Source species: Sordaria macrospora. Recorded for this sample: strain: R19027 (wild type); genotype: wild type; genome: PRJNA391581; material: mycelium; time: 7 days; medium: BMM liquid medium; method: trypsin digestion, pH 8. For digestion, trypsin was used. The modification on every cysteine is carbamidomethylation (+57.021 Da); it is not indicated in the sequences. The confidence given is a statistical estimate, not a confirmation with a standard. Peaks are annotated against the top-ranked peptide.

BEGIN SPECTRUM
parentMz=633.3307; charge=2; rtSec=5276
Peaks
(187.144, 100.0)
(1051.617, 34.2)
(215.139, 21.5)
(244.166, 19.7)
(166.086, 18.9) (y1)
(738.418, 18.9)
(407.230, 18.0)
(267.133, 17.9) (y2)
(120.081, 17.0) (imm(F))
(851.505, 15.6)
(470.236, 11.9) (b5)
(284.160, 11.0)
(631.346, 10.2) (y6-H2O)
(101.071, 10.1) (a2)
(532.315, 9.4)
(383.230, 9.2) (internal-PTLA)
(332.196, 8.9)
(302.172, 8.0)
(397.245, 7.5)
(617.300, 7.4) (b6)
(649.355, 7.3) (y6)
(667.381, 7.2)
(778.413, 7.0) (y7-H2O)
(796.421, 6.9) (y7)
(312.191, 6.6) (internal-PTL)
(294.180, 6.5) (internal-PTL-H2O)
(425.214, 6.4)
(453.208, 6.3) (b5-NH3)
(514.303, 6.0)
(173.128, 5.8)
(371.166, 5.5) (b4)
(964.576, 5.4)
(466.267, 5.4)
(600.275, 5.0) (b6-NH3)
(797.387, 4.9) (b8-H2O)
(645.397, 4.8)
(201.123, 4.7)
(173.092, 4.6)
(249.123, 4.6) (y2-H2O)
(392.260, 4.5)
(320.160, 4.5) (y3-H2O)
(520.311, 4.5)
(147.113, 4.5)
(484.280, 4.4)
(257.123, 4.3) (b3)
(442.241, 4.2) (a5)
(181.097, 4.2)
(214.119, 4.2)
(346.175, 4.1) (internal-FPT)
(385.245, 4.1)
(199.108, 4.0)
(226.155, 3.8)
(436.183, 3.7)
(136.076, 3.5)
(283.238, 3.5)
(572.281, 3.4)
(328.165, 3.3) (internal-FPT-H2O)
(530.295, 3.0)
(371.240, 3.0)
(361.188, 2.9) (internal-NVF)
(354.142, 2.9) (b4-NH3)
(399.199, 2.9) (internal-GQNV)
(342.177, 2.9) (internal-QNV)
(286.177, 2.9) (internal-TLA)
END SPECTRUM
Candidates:
1) AGQNVFPTLATF (almost certain, 99%)
Formula: C59H88N14O17 | Mass error: +1.3 ppm | Intensity explained: 34% | Backbone bonds with an ion: 6 of 11 | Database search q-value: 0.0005 | Protein match: D-arabinitol 2-dehydrogenase (SMACR_05025, A0A8S9A5H9) | Location: 83-94 | Protein's organism: Sordaria macrospora | Order taken from the database: A1-Q3, P7-A10